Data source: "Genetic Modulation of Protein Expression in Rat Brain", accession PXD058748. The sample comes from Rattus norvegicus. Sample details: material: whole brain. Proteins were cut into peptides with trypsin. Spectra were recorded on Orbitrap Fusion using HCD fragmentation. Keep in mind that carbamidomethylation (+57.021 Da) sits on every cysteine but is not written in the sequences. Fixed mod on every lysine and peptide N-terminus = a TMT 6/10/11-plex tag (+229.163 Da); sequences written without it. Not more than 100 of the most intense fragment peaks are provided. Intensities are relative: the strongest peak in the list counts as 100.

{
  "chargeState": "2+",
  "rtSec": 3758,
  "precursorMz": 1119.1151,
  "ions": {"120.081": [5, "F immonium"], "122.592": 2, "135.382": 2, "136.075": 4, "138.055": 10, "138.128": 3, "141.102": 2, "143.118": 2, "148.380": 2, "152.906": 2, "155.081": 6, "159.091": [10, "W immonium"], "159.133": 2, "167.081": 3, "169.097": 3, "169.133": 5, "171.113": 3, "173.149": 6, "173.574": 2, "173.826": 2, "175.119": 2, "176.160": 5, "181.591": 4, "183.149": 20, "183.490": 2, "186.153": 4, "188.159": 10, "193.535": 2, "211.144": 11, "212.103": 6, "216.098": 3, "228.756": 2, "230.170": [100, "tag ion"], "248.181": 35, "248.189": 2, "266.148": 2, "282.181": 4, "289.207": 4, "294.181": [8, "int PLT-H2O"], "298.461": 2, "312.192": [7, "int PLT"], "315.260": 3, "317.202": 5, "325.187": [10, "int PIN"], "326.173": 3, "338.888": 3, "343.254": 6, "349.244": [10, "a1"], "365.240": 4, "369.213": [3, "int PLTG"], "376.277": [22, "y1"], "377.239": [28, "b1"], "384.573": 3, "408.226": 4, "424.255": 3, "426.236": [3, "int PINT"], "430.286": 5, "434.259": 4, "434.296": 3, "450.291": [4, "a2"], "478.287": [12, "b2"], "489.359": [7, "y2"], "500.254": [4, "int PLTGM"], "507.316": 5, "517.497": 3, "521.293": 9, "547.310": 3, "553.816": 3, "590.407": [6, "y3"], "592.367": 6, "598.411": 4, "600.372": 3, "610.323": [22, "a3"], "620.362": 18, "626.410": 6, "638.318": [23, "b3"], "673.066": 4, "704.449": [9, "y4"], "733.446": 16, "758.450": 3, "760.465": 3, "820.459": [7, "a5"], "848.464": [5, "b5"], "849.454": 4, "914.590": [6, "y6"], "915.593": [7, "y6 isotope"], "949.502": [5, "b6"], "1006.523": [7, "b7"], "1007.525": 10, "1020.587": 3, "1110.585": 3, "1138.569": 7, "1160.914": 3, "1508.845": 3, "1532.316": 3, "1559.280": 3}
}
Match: FTCPLTGMWPINTLK
Conf.: almost certain
PTMs: only the fixed ones
Elemental formula: C98[13C]8H167N21[15N]2O25S2
Calculated mass: 2236.2154 Da
Error: +0.1 ppm
Protein match: Beta-2-glycoprotein 1 (Apoh, A6HK92)
Protein positions: 64-78
Species: Rattus norvegicus
Measured neutral mass: 2236.216 Da
Residues whose order the peaks leave open: P4-L5, M8-W9, P10-I11